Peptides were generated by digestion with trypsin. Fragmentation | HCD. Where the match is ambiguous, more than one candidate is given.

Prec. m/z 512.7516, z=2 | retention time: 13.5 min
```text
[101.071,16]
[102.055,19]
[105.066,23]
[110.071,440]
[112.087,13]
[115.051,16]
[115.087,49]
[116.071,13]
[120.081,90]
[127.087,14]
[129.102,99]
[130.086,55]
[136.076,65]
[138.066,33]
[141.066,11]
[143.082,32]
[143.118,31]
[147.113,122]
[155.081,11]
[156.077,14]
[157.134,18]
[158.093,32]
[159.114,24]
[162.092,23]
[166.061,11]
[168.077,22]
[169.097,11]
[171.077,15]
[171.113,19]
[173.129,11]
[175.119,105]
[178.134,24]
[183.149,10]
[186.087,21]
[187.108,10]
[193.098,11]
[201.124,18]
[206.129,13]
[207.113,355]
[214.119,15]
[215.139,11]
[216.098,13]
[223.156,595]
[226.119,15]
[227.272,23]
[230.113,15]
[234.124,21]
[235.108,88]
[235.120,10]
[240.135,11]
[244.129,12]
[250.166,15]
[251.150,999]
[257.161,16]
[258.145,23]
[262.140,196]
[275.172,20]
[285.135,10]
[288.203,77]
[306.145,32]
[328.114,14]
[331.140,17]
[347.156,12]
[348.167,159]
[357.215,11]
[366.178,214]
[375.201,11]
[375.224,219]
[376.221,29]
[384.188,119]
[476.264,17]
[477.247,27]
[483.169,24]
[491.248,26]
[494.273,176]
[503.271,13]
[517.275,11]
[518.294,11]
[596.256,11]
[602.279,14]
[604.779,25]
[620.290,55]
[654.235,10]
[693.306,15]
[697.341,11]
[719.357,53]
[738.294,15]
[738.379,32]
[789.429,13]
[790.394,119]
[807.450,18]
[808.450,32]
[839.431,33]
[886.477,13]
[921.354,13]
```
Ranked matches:
- SFAVEDTQK (very high, 98%)
PTMs: none | Calculated mass: 1023.4873 Da | Error: +1.3 ppm | Share of listed intensity explained: 22% | Bonds covered: 7 of 8
Interpreted peaks:
y1: 147.113
y2: 275.172
y3: 376.221
y4: 491.248
y5: 620.290
y6: 719.357
y7: 790.394
b2: 235.108
b3: 306.145
y1-18: 129.102
y1-17: 130.086
y2-18: 257.161
y2-17: 258.145
y5-18: 602.279
a2: 207.113
immonium Q: 101.071
immonium E: 102.055
immonium F: 120.081